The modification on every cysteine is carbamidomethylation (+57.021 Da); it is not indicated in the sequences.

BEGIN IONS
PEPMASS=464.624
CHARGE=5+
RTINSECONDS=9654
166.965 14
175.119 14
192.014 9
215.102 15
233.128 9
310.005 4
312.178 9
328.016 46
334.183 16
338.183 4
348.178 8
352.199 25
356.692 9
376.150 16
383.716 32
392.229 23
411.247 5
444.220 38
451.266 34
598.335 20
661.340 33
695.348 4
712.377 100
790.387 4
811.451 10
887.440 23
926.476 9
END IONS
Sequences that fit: {"ITHVFNVDMPYDPESYVHR": 0.99}
Modified residues: none
Calculated monoisotopic mass: 2318.0790 Da
Share of listed intensity explained: 75%
Bonds covered: 12 of 18
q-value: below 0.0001
Protein's organism: Pseudomonas putida
Neutral mass: 2318.084 Da
Residues whose order the peaks leave open: I1-H3, M9-D12, S15-Y16
Fragment annotation: y1 175.119 | internal VD 215.102 | y2 312.178 | b3-H2O 334.183 | internal THV 338.183 | b6-NH3^2 348.178 | b3 352.199 | b6^2 356.692 | internal PYD 376.150 | y3 411.247 | y7^2 444.220 | b4 451.266 | b5 598.335 | y5 661.340 | b6-NH3 695.348 | b6 712.377 | y6 790.387 | b7 811.451 | y7 887.440 | b8 926.476

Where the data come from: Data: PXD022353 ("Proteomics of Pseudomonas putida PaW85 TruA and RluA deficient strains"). Sample: Pseudomonas putida KT2440. The sample: strain: PaW85 (KT2440 isogenic); material: whole cells; genotype: wild type; medium: M9 glucose + casamino acids; time: mid-log phase. Enzyme: trypsin. For these measurements the instrument was LTQ Orbitrap XL.